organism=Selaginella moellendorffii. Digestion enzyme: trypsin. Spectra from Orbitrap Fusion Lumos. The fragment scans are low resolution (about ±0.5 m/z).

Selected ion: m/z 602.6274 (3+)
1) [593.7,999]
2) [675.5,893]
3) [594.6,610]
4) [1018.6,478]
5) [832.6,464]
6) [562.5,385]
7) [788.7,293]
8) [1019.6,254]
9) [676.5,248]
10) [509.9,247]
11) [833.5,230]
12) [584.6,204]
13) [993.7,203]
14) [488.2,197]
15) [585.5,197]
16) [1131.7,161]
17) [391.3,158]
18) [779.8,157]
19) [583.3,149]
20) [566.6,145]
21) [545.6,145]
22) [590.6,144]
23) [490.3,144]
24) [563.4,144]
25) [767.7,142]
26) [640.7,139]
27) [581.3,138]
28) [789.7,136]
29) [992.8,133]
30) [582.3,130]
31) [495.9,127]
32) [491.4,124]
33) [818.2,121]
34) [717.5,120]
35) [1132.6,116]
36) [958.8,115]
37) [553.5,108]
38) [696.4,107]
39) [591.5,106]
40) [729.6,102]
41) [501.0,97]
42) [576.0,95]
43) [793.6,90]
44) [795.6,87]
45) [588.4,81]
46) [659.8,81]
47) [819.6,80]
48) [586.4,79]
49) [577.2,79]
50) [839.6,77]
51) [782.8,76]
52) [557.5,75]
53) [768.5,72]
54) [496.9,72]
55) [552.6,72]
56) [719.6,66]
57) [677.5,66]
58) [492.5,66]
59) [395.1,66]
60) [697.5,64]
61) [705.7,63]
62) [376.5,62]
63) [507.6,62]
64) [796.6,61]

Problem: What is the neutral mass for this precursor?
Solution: M = (m/z − 1.00728) × 3 = 1804.860 Da.

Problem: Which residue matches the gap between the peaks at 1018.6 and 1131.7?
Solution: The separation is 113.1, consistent with leucine or isoleucine (L/I) at residue mass 113.1.

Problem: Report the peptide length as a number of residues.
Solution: The peptide has 15 residues.

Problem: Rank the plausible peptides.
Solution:
1. RDTDNDDWIIADTKK, probability 0.99

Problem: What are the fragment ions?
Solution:
| m/z | ion |
|---|---|
| 376.5 | y3 |
| 395.1 | y7^2 |
| 488.2 | y8^2 |
| 501.0 | b8-H2O^2 |
| 509.9 | b8^2 |
| 545.6 | y9^2 |
| 557.5 | b9-H2O^2 |
| 562.5 | y5 |
| 563.4 | y5+i |
| 566.6 | b9^2 |
| 659.8 | y11^2 |
| 675.5 | y6 |
| 676.5 | y6+i |
| 717.5 | b6 or y12^2 |
| 788.7 | y7 |
| 789.7 | y7+i |
| 832.6 | b7 |
| 833.5 | b7+i |
| 1018.6 | b8 |
| 1019.6 | b8+i |
| 1131.7 | b9 |
| 1132.6 | b9+i |

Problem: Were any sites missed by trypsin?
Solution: 2, located after R1 and K14.

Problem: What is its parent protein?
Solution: Agglutinin domain-containing protein (SELMODRAFT_431850, D8TE00), residues 55 to 69.

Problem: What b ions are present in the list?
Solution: b7, b8 and b9.

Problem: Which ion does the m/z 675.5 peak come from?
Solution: You are looking at y6 at m/z 675.5, which corresponds to the last 6 residues (IADTKK), charge 1+.